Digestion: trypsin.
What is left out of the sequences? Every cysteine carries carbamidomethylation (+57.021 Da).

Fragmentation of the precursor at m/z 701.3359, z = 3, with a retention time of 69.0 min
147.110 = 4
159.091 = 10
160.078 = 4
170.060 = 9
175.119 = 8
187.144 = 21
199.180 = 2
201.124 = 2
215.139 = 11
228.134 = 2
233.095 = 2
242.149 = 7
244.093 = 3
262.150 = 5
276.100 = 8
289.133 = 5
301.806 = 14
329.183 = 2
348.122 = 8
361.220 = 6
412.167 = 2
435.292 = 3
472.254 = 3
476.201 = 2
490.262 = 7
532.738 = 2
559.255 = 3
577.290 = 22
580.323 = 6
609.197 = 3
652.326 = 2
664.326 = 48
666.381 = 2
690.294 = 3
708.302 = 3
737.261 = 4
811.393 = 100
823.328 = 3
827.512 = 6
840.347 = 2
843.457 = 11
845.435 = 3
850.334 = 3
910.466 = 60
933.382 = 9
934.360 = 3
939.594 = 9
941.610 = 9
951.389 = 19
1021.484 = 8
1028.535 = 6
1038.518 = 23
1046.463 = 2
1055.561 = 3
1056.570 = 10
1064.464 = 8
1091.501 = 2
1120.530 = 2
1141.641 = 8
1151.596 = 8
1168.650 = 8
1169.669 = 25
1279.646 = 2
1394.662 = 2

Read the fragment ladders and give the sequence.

Converting the precursor at m/z 701.3359 (3+) to neutral mass gives 2100.986 Da.

y series, reading in from the C-terminus, initial value water plus a proton (19.018):
y1 175.119: +156.101 = R
y2 262.150: +87.031 = S
y3 361.220: +99.070 = V
y4 490.262: +129.042 = E
y5 577.290: +87.028 = S
y6 664.326: +87.036 = S
y7 811.393: +147.067 = F
y8 910.466: +99.073 = V
y9 1038.518: +128.052 = Q
y10 1151.596: +113.078 = L/I
y11 1279.646: +128.050 = Q
How far from the last y ion to MH+? 822.35 = an open gap

b-ion series, N-terminus onward, starting at 1.007 (a proton):
b2 215.139: +214.132 = a gap that could be L/I + T
b3 329.183: +114.044 = N
b? 708.302: +379.119 = an open gap
b? 823.328: +115.026 = D
b? 951.389: +128.061 = Q
b? 1064.464: +113.075 = L/I

Putting the steps together: [214.132]N[379.119]DQLQVFSSEVSR. This is not a full sequence. Any L could be I.

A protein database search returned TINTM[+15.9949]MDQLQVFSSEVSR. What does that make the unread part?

- TI: calculated 214.132, observed 214.132
- TM[+15.9949]M: calculated 379.124, observed 379.119
Its calculated mass is 2100.982 Da, and the precursor gives 2100.986.

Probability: 0.90
Competing matches: TINTMM[+15.9949]DQLQVFSSEVSR (0.05)
Peaks accounted for (top candidate): y1 = 175.12; a2 = 187.14; b2 = 215.14; internal IN = 228.13; internal QL = 242.15; internal DQ = 244.09; y2 = 262.15; b3 = 329.18; y3 = 361.22; y4-H2O = 472.25; y4 = 490.26; b5-H2O = 559.26; y5 = 577.29; y6 = 664.33; b6-H2O = 690.29; b6 = 708.30; y7 = 811.39; b7 = 823.33; y8 = 910.47; b8-H2O = 933.38; b8-NH3 = 934.36; b8 = 951.39; y9-NH3 = 1021.48; y9 = 1038.52; b9-H2O = 1046.46; b9 = 1064.46; y10 = 1151.60; y11 = 1279.65